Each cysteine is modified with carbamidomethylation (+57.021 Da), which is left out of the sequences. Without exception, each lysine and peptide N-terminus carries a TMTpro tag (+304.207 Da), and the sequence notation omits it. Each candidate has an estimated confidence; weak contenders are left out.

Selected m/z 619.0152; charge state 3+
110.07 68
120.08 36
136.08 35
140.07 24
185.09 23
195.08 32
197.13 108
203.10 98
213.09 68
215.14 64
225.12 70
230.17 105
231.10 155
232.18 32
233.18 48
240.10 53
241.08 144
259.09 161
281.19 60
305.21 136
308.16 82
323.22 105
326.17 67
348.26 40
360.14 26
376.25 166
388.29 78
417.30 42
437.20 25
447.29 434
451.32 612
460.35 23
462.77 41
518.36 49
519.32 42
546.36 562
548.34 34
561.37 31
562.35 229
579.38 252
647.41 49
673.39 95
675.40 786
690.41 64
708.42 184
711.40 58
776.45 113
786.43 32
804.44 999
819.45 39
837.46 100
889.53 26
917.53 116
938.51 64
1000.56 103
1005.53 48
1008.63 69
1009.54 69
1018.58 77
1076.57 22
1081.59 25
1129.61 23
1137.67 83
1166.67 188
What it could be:
#1 AAVEQ(+0.98)LTEEQK	99%
Mods: deamidation on Q5
Calculated monoisotopic mass: 1854.0232 Da
Explained intensity: 77%
Backbone bonds with an ion: 10 of 10
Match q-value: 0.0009
Protein: Troponin C, slow skeletal and cardiac muscles (TNNC1, P63316)
Species: Homo sapiens
Precursor neutral mass: 1854.024 Da
Fragment ions:
m/z 451.32: y1
m/z 579.38: y2
m/z 708.42: y3
m/z 837.46: y4
m/z 938.51: y5
m/z 376.25: b1
m/z 447.29: b2
m/z 546.36: b3
m/z 675.40: b4
m/z 804.44: b5
m/z 917.53: b6
m/z 1018.58: b7
m/z 561.37: y2-H2O
m/z 562.35: y2-NH3
m/z 690.41: y3-H2O
m/z 819.45: y4-H2O
m/z 786.43: b5-H2O
m/z 1000.56: b7-H2O
m/z 1129.61: b8-H2O
m/z 348.26: a1
m/z 518.36: a3
m/z 647.41: a4
m/z 776.45: a5
m/z 889.53: a6
m/z 197.13: int. LT-H2O
m/z 203.10: int. TE-CO
m/z 213.09: int. TE-H2O
m/z 215.14: int. LT
m/z 231.10: int. TE
m/z 241.08: int. EQ(+0.98)-H2O
m/z 259.09: int. EQ(+0.98)
m/z 360.14: int. TEE
m/z 305.21: whole tag

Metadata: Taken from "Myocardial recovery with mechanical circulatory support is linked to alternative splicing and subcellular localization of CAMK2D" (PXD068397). Derived from Homo sapiens. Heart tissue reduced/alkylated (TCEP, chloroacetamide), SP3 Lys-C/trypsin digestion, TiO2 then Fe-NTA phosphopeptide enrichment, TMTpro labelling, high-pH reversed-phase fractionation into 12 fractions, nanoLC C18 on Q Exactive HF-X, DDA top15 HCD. Cleaved with trypsin. Recorded on Q Exactive HF-X. The software merged each recognised isotope cluster into one peak at charge 1.